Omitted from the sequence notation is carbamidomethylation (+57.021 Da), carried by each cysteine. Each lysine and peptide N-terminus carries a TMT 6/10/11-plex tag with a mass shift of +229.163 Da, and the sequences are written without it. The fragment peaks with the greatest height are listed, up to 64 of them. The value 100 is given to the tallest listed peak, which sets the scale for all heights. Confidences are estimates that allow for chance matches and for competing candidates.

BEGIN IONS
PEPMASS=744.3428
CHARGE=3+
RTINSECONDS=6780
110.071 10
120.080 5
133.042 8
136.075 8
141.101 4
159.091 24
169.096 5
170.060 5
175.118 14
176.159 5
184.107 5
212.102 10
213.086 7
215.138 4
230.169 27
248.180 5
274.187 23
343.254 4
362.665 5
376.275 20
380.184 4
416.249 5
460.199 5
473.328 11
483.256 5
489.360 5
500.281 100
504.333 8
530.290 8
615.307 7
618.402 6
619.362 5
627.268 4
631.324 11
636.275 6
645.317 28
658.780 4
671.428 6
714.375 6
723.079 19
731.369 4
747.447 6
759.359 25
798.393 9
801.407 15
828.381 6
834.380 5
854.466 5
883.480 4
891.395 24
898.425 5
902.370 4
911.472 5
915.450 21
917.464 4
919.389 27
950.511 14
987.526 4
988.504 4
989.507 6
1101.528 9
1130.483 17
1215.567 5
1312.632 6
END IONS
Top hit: WNDNCPNWNSVDPEVR [0.99]
Mods: only the fixed ones
Molecular formula: C93[13C]4H140N27[15N]O31S
Monoisotopic mass: 2230.0065 Da
Precursor error: +0.1 ppm
Share of listed intensity explained: 64%
Organism: Felis catus
Measured neutral mass: 2230.007 Da
Order not shown by the fragments: P13-E14
What each peak is:
133.042: Imm-C(cam)
159.091: Imm-W
175.118: y1
184.107: PN-CO internal
212.102: PN internal
213.086: DP internal
230.169: cleaved tag
274.187: y2
416.249: b1
483.256: y4-NH3
500.281: y4
530.290: b2
615.307: y5
645.317: b3
714.375: y6
731.369: a4
759.359: b4
801.407: y7
891.395: a5
898.425: y8-NH3
902.370: b5-NH3
915.450: y8
919.389: b5
1101.528: y9
1130.483: b7
1215.567: y10
1312.632: y11

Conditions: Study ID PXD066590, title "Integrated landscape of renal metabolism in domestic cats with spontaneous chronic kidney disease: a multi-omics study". Material from Felis catus was analysed. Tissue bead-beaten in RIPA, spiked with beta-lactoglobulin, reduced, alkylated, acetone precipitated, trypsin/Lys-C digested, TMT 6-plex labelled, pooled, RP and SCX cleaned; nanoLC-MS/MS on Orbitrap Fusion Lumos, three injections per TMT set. Sample conditions: material: kidney cortex. The proteins had been digested by trypsin. The experiment used Orbitrap Fusion Lumos as its mass spectrometer.